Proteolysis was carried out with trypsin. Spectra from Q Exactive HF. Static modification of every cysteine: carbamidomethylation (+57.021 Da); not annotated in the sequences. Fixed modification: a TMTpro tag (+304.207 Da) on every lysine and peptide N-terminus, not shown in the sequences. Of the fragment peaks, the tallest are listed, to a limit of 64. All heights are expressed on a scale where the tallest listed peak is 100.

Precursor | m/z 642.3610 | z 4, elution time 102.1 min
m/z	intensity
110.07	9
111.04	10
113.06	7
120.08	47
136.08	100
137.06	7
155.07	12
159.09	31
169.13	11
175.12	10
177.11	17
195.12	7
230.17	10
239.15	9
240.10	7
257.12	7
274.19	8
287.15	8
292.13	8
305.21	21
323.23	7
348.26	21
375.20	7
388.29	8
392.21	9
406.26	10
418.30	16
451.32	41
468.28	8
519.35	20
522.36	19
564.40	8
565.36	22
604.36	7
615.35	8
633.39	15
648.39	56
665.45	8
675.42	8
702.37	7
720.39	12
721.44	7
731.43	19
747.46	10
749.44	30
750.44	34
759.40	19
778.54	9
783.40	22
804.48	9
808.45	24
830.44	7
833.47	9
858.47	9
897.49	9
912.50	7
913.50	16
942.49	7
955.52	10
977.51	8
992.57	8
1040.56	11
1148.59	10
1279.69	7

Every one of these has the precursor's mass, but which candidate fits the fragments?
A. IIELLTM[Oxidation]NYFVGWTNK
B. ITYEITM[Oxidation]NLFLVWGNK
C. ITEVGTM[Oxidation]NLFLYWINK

C, namely ITEVGTM[Oxidation]NLFLYWINK.

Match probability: 99%
Fragment annotation: 120.08: imm. F, 136.08: imm. Y, 159.09: imm. W, 305.21: whole tag, 375.20: internal NLF, 418.30: b1, 451.32: y1, 519.35: b2, 565.36: y2, 648.39: b3, 747.46: b4, 804.48: b5, 1148.59: b8-H2O, 1279.69: b9